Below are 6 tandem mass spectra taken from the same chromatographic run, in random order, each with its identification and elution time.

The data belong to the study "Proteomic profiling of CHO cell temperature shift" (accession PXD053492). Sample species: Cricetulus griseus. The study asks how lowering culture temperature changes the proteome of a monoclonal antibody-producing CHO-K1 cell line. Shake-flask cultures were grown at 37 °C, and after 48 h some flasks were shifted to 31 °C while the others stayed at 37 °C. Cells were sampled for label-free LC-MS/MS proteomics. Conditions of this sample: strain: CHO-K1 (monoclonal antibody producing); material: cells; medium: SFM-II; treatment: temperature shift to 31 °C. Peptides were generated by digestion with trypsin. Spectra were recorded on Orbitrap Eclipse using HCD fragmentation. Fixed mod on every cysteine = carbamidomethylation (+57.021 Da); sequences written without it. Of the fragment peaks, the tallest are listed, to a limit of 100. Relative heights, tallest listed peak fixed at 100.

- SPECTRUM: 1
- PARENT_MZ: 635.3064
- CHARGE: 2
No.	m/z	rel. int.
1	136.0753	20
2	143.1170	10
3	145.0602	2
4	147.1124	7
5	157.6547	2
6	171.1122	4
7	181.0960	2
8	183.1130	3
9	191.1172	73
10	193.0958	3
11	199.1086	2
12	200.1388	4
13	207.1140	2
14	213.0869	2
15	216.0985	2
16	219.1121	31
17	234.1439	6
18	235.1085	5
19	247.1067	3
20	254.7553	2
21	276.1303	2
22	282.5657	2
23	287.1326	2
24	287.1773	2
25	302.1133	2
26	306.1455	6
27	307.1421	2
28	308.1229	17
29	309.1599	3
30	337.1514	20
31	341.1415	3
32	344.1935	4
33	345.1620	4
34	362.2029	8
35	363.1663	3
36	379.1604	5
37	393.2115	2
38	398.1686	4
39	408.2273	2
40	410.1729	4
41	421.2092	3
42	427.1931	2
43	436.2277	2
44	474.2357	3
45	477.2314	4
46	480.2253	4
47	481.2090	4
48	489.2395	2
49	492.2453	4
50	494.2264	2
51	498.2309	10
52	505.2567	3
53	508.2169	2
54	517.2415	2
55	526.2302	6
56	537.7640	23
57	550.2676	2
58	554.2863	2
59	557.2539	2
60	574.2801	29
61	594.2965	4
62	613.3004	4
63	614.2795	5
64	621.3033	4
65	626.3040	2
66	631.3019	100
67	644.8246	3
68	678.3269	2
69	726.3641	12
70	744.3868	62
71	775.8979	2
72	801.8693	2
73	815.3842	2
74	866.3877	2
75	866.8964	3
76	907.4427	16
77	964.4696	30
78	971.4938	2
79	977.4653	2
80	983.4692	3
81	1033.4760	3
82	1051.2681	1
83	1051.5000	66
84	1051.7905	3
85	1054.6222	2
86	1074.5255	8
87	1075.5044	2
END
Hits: {"AFSGYLGPDQSK": "99%"}
Fragment assignments: 147.1124 -> y1 | 234.1439 -> y2 | 362.2029 -> y3 | 477.2314 -> y4 | 574.2801 -> y5 | 631.3019 -> y6 | 744.3868 -> y7 | 907.4427 -> y8 | 964.4696 -> y9 | 1051.5000 -> y10 | 219.1121 -> b2 | 306.1455 -> b3 | 363.1663 -> b4 | 526.2302 -> b5 | 344.1935 -> y3-18 | 557.2539 -> y5-17 | 613.3004 -> y6-18 | 614.2795 -> y6-17 | 508.2169 -> b5-18 | 621.3033 -> b6-18 | 678.3269 -> b7-18 | 191.1172 -> a2 | 498.2309 -> a5 | 626.3040 -> precursor-18^2 | 143.1170 -> LG-28 internal | 145.0602 -> SG internal | 171.1122 -> LG internal | 207.1140 -> FS-28 internal | 213.0869 -> PD internal | 216.0985 -> QS internal | 235.1085 -> FS internal | 308.1229 -> SGY internal | 341.1415 -> PDQ internal | 398.1686 -> GPDQ internal | 421.2092 -> SGYL internal | 136.0753 -> immonium Y
Retention time: 58.5 min

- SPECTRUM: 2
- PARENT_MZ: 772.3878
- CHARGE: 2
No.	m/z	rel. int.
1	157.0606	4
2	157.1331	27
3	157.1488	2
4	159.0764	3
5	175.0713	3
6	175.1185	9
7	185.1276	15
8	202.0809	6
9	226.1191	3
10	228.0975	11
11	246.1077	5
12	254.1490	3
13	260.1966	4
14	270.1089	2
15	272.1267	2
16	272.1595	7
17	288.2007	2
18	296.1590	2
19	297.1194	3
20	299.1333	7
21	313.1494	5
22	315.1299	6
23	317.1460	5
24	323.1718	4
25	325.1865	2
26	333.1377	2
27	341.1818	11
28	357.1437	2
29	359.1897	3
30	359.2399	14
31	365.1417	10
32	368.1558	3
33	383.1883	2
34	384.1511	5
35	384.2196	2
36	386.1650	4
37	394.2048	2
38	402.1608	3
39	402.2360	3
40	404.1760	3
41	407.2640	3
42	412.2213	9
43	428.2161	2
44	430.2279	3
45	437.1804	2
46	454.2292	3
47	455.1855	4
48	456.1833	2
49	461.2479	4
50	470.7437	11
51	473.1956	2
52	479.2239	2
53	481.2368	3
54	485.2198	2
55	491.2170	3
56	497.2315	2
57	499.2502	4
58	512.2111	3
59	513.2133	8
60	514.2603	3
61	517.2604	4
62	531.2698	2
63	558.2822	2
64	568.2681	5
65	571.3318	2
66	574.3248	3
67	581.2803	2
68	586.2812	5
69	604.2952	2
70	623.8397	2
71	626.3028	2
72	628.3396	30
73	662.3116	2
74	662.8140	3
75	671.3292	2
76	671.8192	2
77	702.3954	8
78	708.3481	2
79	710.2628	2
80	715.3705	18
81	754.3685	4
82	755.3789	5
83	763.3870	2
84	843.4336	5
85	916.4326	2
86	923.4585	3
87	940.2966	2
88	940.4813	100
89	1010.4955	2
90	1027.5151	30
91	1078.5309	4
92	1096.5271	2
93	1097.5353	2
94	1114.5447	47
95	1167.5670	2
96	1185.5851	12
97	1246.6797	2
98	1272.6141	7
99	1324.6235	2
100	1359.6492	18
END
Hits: {"AISSASSPQSPGDALR": "99%"}
Fragment assignments: 175.1185 -> y1 | 288.2007 -> y2 | 359.2399 -> y3 | 628.3396 -> y6 | 715.3705 -> y7 | 843.4336 -> y8 | 940.4813 -> y9 | 470.7437 -> y9^2 | 1027.5151 -> y10 | 514.2603 -> y10^2 | 1114.5447 -> y11 | 1185.5851 -> y12 | 1272.6141 -> y13 | 1359.6492 -> y14 | 185.1276 -> b2 | 272.1595 -> b3 | 359.1897 -> b4 | 430.2279 -> b5 | 517.2604 -> b6 | 604.2952 -> b7 | 916.4326 -> b10 | 923.4585 -> y9-17 | 1010.4955 -> y10-17 | 1096.5271 -> y11-18 | 1167.5670 -> y12-18 | 671.8192 -> y14-17^2 | 254.1490 -> b3-18 | 341.1818 -> b4-18 | 412.2213 -> b5-18 | 499.2502 -> b6-18 | 586.2812 -> b7-18 | 157.1331 -> a2 | 402.2360 -> a5 | 763.3870 -> precursor-18^2 | 157.0606 -> SS-18 internal | 159.0764 -> SA internal | 175.0713 -> SS internal | 226.1191 -> PQ internal | 228.0975 -> SSA-18 internal | 246.1077 -> SSA internal | 270.1089 -> PGD internal | 313.1494 -> SPQ internal | 333.1377 -> SSAS internal | 454.2292 -> PGDAL internal | 1097.5353 -> y11-18 iso1
Retention time: 49.9 min

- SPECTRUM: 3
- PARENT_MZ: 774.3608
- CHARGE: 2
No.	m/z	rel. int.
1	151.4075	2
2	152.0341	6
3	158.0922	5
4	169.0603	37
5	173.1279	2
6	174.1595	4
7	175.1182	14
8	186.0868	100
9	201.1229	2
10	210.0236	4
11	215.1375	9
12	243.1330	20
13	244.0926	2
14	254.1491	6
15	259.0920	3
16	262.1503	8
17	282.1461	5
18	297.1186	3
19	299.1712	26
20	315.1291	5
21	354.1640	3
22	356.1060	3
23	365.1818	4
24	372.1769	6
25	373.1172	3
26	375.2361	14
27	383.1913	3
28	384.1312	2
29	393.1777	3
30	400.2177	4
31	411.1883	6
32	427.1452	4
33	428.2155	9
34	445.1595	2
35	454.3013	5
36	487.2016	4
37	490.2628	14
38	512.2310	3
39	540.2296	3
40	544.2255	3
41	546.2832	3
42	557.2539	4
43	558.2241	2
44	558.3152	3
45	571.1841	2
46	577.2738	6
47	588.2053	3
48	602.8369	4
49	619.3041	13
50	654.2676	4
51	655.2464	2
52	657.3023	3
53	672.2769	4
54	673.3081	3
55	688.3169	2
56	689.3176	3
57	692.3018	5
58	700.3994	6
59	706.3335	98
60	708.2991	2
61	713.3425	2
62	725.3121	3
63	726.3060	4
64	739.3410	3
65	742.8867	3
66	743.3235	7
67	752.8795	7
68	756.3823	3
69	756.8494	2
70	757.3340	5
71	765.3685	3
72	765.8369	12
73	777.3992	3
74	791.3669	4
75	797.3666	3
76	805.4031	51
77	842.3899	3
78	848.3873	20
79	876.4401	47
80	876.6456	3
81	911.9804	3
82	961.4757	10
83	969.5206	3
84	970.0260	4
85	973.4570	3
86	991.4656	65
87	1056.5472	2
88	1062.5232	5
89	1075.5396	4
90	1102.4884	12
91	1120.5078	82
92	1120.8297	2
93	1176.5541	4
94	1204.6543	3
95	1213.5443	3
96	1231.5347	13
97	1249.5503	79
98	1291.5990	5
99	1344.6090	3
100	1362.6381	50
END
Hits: {"GQLEEDAVSEDLSR": "99%"}
Fragment assignments: 175.1182 -> y1 | 262.1503 -> y2 | 375.2361 -> y3 | 490.2628 -> y4 | 619.3041 -> y5 | 706.3335 -> y6 | 805.4031 -> y7 | 876.4401 -> y8 | 991.4656 -> y9 | 1120.5078 -> y10 | 1249.5503 -> y11 | 1362.6381 -> y12 | 186.0868 -> b2 | 299.1712 -> b3 | 428.2155 -> b4 | 557.2539 -> b5 | 672.2769 -> b6 | 743.3235 -> b7 | 842.3899 -> b8 | 688.3169 -> y6-18 | 689.3176 -> y6-17 | 973.4570 -> y9-18 | 1102.4884 -> y10-18 | 1231.5347 -> y11-18 | 1344.6090 -> y12-18 | 673.3081 -> y12-17^2 | 169.0603 -> b2-17 | 282.1461 -> b3-17 | 411.1883 -> b4-17 | 540.2296 -> b5-17 | 654.2676 -> b6-18 | 655.2464 -> b6-17 | 725.3121 -> b7-18 | 158.0922 -> a2 | 400.2177 -> a4 | 765.8369 -> precursor-17^2 | 173.1279 -> LS-28 internal | 201.1229 -> LS internal | 215.1375 -> LE-28 internal | 243.1330 -> LE internal | 259.0920 -> EE internal | 354.1640 -> LEE-18 internal | 372.1769 -> LEE internal | 487.2016 -> LEED internal
Retention time: 65.0 min

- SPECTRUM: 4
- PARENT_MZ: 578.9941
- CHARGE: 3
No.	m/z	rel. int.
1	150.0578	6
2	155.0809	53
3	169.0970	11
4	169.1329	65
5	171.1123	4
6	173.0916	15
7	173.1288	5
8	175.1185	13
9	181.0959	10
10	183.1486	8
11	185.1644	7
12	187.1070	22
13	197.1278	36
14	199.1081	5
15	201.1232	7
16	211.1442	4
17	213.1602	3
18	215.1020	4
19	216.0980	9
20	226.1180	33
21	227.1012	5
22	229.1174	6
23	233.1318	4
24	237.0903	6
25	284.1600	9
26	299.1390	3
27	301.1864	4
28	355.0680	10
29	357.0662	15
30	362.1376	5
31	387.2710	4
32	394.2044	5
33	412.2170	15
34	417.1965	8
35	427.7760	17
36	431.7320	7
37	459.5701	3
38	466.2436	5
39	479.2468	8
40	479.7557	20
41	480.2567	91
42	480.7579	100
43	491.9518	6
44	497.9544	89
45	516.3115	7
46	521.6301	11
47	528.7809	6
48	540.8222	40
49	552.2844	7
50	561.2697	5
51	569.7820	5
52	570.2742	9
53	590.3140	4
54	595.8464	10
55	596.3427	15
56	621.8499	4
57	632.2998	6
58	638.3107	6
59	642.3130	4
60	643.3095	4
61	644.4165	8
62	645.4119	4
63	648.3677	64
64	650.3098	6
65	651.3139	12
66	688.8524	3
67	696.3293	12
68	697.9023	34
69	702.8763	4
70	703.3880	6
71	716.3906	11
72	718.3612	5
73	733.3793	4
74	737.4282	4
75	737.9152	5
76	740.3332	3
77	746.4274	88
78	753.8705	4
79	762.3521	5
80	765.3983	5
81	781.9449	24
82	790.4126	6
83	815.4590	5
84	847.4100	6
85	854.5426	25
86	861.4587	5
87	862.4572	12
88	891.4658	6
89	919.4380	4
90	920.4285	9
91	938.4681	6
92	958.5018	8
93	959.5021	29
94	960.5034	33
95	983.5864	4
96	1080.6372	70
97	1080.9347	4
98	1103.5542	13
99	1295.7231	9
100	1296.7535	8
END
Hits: {"ATAPVSQPEPIKELVR": "99%"}
Fragment assignments: 175.1185 -> y1 | 387.2710 -> y3 | 516.3115 -> y4 | 854.5426 -> y7 | 427.7760 -> y7^2 | 983.5864 -> y8 | 1080.6372 -> y9 | 540.8222 -> y9^2 | 1295.7231 -> y11 | 648.3677 -> y11^2 | 697.9023 -> y12^2 | 746.4274 -> y13^2 | 497.9544 -> y13^3 | 781.9449 -> y14^2 | 521.6301 -> y14^3 | 173.0916 -> b2 | 595.8464 -> y10-18^2 | 596.3427 -> y10-17^2 | 737.4282 -> y13-18^2 | 737.9152 -> y13-17^2 | 155.0809 -> b2-18 | 226.1180 -> b3-18 | 638.3107 -> b7-17 | 284.1600 -> PVS internal | 412.2170 -> PVSQ internal
Retention time: 65.6 min

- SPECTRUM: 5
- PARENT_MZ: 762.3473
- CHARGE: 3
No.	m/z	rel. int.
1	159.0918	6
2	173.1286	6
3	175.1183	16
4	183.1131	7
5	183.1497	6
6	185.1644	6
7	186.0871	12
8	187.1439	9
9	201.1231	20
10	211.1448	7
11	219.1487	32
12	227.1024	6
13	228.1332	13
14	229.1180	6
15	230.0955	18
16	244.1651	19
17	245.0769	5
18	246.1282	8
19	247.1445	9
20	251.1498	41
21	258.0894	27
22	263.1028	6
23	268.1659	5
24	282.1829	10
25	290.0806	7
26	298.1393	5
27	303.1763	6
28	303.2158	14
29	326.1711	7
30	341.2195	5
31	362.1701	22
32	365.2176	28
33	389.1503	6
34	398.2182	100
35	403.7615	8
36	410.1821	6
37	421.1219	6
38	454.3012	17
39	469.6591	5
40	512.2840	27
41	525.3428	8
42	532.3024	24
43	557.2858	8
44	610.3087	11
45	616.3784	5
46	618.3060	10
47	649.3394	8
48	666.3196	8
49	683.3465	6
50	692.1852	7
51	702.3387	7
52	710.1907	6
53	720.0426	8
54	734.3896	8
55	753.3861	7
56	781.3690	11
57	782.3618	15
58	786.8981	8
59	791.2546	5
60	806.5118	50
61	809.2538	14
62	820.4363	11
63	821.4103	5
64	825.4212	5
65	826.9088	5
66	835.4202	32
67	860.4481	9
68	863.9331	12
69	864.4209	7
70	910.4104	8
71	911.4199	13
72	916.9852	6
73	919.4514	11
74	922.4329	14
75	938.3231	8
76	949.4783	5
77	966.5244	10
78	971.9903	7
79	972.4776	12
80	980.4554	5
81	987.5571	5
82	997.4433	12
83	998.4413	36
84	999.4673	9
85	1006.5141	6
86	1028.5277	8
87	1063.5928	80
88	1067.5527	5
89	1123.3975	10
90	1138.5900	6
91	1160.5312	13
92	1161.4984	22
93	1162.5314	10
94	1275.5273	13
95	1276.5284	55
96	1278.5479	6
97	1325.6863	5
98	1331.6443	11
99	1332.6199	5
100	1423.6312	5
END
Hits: {"ECMCEVEGQVPCPALAPLPK": "99%"}
Fragment assignments: 244.1651 -> y2 | 454.3012 -> y4 | 525.3428 -> y5 | 806.5118 -> y8 | 403.7615 -> y8^2 | 1063.5928 -> y10 | 532.3024 -> y10^2 | 290.0806 -> b2 | 421.1219 -> b3 | 710.1907 -> b5 | 809.2538 -> b6 | 1123.3975 -> b9 | 692.1852 -> b5-18 | 791.2546 -> b6-18 | 282.1829 -> PAL internal | 389.1503 -> CEV internal
Probably co-isolated: VFDYSEYWEGAR [z=2] - 175.1183 -> y1 | 247.1445 -> b2 | 303.1763 -> y3 | 362.1701 -> b3 | 910.4104 -> y7 | 997.4433 -> y8 | 1275.5273 -> y10
Retention time: 93.1 min

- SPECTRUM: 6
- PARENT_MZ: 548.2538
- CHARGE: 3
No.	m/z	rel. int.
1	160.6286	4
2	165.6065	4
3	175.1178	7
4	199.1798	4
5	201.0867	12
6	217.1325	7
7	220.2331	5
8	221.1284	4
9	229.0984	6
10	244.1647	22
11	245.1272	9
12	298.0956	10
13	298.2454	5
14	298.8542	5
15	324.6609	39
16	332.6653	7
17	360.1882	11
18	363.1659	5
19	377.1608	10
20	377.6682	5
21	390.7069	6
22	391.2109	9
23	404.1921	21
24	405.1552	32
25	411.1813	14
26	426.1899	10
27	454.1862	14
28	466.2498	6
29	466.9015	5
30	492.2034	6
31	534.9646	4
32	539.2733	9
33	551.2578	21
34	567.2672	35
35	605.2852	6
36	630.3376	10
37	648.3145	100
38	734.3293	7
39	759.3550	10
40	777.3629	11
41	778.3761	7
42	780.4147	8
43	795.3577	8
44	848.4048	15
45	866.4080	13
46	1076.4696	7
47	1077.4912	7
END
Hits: {"GVCHIPMAEPFCPK": "99%"}
Fragment assignments: 244.1647 -> y2 | 404.1921 -> y3 | 551.2578 -> y4 | 648.3145 -> y5 | 324.6609 -> y5^2 | 777.3629 -> y6 | 848.4048 -> y7 | 1076.4696 -> y9 | 454.1862 -> b4 | 567.2672 -> b5 | 332.6653 -> b6^2 | 795.3577 -> b7 | 866.4080 -> b8 | 759.3550 -> y6-18 | 426.1899 -> a4 | 539.2733 -> a5 | 201.0867 -> AE internal | 217.1325 -> PF-28 internal | 229.0984 -> PM internal | 245.1272 -> PF internal | 298.0956 -> CH internal | 405.1552 -> PFC internal | 411.1813 -> CHI internal
Retention time: 67.8 min